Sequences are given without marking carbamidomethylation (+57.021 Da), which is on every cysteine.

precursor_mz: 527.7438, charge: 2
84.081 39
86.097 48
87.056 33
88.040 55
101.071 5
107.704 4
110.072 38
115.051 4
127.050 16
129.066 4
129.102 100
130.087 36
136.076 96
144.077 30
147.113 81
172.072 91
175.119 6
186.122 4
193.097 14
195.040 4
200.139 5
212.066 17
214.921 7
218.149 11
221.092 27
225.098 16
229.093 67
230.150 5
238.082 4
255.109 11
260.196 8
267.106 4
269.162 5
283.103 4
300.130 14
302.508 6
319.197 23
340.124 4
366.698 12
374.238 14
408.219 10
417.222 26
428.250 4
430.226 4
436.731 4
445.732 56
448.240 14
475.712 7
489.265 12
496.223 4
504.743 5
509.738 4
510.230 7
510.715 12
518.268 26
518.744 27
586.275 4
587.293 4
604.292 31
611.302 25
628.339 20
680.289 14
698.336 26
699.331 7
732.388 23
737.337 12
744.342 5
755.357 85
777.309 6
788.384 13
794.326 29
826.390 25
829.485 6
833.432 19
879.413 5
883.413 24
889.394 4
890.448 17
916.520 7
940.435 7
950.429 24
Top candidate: NGGAGSYETAK, high, 99%
Mods: none | Elemental formula: C43H67N13O18 | Calculated monoisotopic mass: 1053.4727 Da | Precursor error: +0.3 ppm | Matched intensity: 53% | Cleavages seen: 10 of 10 | Protein: Uncharacterized protein (103316540, A0A7M7H654) | Taxon: Nasonia vitripennis | Neutral mass: 1053.473 Da
Peak assignments: y1 (147.113), y2 (218.149), y3 (319.197), y4 (448.240), y5 (611.302), y6 (698.336), y7 (755.357), y8 (826.390), y9 (883.413), y10 (940.435), b2 (172.072), b3 (229.093), b4 (300.130), y1-H2O (129.102), y1-NH3 (130.087), y2-H2O (200.139), y4-H2O (430.226), b3-NH3 (212.066), b4-NH3 (283.103), b5-NH3 (340.124), a1 (87.056), a2 (144.077), int. GA-CO (101.071), int. GG (115.051), int. GA (129.066), imm K-NH3 (84.081), imm Y (136.076)
Probably co-isolated: YGTKDDNIK (2+), giving b2 (221.092), y2 (260.196), y3 (374.238), y4 (489.265), y5 (604.292), b6 (680.289), y6 (732.388), b7 (794.326), y7 (833.432)

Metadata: Sample source (organism): Nasonia vitripennis. The peptides result from digestion with trypsin. Spectra from Q Exactive HF.